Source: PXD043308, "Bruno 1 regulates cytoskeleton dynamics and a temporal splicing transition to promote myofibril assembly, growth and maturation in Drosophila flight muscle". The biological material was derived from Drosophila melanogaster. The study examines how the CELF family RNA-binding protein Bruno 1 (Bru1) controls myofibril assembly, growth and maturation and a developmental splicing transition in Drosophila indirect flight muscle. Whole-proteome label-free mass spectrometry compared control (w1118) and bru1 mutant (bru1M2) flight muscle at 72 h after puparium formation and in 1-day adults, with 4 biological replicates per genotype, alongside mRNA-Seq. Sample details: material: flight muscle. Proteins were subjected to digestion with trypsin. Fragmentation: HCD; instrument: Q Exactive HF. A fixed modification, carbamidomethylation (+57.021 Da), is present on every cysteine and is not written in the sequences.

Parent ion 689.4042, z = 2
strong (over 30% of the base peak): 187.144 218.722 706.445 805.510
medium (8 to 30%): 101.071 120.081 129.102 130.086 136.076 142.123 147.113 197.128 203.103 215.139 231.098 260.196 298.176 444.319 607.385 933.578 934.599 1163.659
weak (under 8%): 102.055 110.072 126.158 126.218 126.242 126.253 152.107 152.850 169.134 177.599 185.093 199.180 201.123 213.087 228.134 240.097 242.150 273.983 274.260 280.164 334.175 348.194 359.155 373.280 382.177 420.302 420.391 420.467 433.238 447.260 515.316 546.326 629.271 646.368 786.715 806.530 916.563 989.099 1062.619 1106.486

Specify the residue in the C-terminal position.
Lysine, K.

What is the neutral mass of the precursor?
Subtract 1.00728 from the m/z and multiply the result by 2: 1376.794 Da.

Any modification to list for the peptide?
Negative.

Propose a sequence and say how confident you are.
* LTTEQVVYAIIK | 99%

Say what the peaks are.
101.071,imm. Q
102.055,imm. E
129.102,y1-H2O
130.086,y1-NH3
136.076,imm. Y
147.113,y1
185.093,internal TT-H2O
187.144,a2
197.128,b2-H2O
203.103,internal TT
213.087,internal TE-H2O
215.139,b2
228.134,internal QV
231.098,internal TE
260.196,y2
298.176,b3-H2O
334.175,internal VYA
348.194,internal YAI
359.155,internal TEQ
373.280,y3
444.319,y4
447.260,internal VYAI
607.385,y5
706.445,y6
805.510,y7
916.563,y8-NH3
933.578,y8
1062.619,y9
1163.659,y10

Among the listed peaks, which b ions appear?
b2.

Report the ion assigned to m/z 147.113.
That peak, m/z 147.113, is y1: the last residue (K), charge 1+.